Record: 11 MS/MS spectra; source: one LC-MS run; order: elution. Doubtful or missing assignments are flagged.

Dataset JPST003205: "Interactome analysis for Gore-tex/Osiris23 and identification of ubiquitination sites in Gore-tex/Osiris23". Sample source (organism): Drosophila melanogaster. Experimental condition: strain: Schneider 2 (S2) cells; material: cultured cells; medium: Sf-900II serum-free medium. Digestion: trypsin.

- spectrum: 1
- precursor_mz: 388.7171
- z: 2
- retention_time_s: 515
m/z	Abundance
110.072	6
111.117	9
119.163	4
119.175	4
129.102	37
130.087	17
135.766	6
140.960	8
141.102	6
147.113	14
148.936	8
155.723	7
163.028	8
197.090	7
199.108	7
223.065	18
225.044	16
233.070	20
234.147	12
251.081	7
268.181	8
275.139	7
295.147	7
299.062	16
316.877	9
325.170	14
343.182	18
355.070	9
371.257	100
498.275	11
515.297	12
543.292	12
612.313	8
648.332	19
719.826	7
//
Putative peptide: unidentified

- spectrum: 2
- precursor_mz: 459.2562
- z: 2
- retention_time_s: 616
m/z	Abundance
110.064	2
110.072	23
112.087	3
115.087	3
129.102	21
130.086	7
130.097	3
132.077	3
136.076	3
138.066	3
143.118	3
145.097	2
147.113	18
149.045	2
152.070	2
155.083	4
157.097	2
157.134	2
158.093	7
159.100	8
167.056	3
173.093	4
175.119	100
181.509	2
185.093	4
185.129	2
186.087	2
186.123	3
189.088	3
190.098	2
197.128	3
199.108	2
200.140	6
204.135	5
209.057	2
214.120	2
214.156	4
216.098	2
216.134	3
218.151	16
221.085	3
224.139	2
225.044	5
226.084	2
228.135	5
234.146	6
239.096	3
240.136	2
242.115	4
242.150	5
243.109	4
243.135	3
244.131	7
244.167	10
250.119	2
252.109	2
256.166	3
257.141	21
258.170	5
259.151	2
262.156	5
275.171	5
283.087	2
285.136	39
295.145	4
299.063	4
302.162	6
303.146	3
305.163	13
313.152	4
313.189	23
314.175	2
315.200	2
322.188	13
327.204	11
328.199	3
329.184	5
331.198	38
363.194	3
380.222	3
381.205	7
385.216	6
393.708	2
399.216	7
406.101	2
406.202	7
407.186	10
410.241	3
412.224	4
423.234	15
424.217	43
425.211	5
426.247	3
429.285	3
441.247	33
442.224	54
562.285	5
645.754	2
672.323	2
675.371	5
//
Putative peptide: KGGAATTPSK (favoured, 75%)
Matched peaks: y_1-H2O (129.10), y_1-NH3 (130.09), y_1 (147.11), b_2 (186.12), y_2-H2O (216.13), y_2 (234.15), y_3-H2O (313.19), y_3-NH3 (314.18), y_7-H2O^2 (329.18), y_3 (331.20), b_5 (385.22), y_7 (675.37)

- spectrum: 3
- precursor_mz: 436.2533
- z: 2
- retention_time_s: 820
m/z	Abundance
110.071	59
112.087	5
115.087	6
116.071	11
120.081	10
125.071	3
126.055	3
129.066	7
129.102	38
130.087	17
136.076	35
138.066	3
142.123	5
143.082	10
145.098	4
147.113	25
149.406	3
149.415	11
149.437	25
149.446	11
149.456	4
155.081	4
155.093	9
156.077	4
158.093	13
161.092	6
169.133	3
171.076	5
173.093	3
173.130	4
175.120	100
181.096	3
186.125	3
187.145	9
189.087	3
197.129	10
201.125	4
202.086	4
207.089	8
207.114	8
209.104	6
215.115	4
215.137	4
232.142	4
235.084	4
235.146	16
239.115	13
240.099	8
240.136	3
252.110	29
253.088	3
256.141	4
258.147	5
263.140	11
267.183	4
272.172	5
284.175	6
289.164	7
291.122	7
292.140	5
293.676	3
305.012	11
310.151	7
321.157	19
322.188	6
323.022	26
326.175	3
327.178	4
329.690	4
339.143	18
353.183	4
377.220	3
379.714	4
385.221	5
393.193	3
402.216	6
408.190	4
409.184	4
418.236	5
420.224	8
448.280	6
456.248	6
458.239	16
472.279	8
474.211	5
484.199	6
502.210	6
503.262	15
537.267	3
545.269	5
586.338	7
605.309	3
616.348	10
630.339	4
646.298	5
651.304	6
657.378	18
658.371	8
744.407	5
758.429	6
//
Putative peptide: LTKEQPR (outside chance, 30%)
Matched peaks: imm. R-NH3 (112.09), y_1-NH3 (158.09), y_1 (175.12), a_2 (187.15), b_2-H2O (197.13), b_2 (215.14), y_4-H2O^2 (256.14), y_2 (272.17), y_6^2 (379.71), b_4 (472.28), y_5 (657.38), y_6 (758.43)

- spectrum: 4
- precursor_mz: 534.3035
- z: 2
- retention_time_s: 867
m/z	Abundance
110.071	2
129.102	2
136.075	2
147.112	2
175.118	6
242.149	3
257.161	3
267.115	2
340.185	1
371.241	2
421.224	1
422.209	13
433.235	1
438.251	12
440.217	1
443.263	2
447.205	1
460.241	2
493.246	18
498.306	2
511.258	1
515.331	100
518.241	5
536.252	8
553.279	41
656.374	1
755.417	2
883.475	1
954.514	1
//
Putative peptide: IAQQQQPVR (probable, 85%)
Modified residues: none; Elemental formula: C45H78N16O14; Precursor error: +3.8 ppm
Matched peaks: y_1 (175.12), y_2-NH3 (257.16), y_3 (371.24), y_6 (755.42), y_7 (883.48), y_8 (954.51)

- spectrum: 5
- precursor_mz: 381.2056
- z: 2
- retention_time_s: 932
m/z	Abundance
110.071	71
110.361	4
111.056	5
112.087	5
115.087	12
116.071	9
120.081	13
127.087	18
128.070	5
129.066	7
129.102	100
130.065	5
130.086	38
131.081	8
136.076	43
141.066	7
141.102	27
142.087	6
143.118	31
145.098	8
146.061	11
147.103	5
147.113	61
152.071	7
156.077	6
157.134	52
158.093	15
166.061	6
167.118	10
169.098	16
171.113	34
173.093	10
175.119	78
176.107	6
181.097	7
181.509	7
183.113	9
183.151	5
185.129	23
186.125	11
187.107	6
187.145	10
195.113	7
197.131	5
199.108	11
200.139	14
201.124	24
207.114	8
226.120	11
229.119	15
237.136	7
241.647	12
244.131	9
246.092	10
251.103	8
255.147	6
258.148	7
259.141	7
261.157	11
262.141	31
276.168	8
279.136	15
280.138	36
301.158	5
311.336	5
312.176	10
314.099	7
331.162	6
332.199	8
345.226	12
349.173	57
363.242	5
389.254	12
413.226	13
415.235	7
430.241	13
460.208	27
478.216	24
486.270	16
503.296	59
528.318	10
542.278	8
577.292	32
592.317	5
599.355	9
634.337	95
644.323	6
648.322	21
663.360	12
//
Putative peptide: LAVESDK (probable, 95%)
Modified residues: none; Elemental formula: C32H56N8O13; Precursor error: -0.0 ppm
Matched peaks: y_1-H2O (129.10), y_1-NH3 (130.09), y_1 (147.11), a_2 (157.13), b_2-H2O (167.12), b_2 (185.13), y_2-H2O (244.13), y_2 (262.14), y_5-H2O^2 (280.14), y_3-H2O (331.16), y_3 (349.17), y_4-H2O (460.21), y_4 (478.22), y_6 (648.32)

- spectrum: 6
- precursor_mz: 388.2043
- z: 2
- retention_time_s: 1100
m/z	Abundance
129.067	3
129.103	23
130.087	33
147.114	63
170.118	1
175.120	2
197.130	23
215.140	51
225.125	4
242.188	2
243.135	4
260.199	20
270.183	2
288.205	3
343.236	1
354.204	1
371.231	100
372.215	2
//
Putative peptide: no confident match

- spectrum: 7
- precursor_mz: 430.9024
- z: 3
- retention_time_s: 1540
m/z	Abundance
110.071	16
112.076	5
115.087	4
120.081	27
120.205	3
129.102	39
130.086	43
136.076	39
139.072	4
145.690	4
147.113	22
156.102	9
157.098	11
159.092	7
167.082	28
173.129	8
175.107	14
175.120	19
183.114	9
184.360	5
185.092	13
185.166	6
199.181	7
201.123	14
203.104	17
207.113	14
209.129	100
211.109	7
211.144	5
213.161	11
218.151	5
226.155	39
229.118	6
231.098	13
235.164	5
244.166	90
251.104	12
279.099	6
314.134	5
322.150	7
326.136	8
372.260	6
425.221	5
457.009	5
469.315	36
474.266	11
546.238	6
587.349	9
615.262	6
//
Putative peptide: TTEVDYIPKPK (probable, 90%)
Modified residues: none; Elemental formula: C59H95N13O19; Precursor error: -1.0 ppm
Matched peaks: y_1-H2O (129.10), y_1-NH3 (130.09), imm. Y (136.08), y_1 (147.11), a_2 (175.11), b_2-H2O (185.09), b_2 (203.10), y_2-H2O (226.16), y_4^2 (235.16), y_2 (244.17), b_3-H2O (314.13), y_3 (372.26), p-NH3^3 (425.22), y_4 (469.32), b_5 (546.24)

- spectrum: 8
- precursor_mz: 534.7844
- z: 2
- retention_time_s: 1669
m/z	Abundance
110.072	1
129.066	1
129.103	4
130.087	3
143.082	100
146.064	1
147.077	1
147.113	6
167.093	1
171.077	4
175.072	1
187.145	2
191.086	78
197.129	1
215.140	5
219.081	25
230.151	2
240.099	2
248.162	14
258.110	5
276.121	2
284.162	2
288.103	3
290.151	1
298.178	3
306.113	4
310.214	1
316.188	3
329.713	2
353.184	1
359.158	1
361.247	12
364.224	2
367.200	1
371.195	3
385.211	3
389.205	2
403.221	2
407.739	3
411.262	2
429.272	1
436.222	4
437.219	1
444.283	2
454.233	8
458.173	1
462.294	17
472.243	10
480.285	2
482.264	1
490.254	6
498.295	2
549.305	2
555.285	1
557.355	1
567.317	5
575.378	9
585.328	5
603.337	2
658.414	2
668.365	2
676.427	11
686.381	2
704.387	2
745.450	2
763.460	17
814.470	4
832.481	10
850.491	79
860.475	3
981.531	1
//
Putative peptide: unassigned

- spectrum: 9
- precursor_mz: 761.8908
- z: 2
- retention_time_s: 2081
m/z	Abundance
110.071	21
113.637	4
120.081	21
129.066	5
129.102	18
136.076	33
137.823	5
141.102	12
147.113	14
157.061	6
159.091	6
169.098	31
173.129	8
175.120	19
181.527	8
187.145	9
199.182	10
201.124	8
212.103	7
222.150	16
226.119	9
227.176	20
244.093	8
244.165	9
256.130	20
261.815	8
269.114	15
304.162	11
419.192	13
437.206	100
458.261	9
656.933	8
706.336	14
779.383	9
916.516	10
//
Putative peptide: LSYNEGIITIDER (probable, 85%)
Modified residues: none; Elemental formula: C66H107N17O24; Precursor error: -0.3 ppm
Matched peaks: imm. Y (136.08), a_2 (173.13), y_1 (175.12), b_2 (201.12), y_2 (304.16), y_3 (419.19), y_8 (916.52)

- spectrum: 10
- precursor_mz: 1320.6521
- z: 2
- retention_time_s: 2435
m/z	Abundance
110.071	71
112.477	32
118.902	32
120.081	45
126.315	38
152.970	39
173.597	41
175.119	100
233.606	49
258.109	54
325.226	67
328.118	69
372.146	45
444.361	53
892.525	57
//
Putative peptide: QQDTSTVYHSPESSFKRPRHPR (uncertain, 40%)
Matched peaks: imm. H (110.07), imm. F (120.08), y_1 (175.12), b_3 (372.15)

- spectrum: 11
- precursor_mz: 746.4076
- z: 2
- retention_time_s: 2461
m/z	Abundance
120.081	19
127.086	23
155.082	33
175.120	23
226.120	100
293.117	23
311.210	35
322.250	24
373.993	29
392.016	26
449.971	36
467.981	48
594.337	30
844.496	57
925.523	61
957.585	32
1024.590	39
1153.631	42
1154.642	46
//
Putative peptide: no confident match